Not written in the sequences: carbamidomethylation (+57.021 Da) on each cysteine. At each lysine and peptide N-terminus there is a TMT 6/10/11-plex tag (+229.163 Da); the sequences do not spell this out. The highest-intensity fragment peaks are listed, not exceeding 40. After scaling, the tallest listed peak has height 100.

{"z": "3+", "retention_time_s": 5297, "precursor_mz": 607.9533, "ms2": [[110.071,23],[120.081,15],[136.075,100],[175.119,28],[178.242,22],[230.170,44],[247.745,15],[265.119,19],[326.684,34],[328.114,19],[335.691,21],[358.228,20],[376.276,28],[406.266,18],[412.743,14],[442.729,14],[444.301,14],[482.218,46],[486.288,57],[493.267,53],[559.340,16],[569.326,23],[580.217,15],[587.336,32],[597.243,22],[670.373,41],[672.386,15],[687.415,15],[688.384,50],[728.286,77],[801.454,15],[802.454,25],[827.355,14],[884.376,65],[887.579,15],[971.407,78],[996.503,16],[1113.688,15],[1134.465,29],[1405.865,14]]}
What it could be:
1) AGQTTYSGVMDCFR [99%]
Modifications: only the fixed ones
Monoisotopic mass: 1820.8388 Da
Precursor mass error: -0.4 ppm
Intensity explained: 66%
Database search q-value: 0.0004
Organism: Felis catus
Neutral mass: 1820.838 Da
Order not shown by the fragments: A1-G2, C12-F13
Annotation: 120.081 immonium F, 136.075 immonium Y, 175.119 y1, 230.170 whole tag, 265.119 int(TY), 358.228 b2, 482.218 y3, 486.288 b3, 559.340 a4, 569.326 b4-H2O, 580.217 y4-NH3, 587.336 b4, 597.243 y4, 670.373 b5-H2O, 688.384 b5, 728.286 y5, 827.355 y6, 884.376 y7, 971.407 y8, 1134.465 y9

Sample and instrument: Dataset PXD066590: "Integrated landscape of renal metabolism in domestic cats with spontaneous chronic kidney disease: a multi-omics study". The biological material was derived from Felis catus. Conditions of this sample: material: kidney medulla. The peptides result from digestion with trypsin. Run on Orbitrap Fusion Lumos.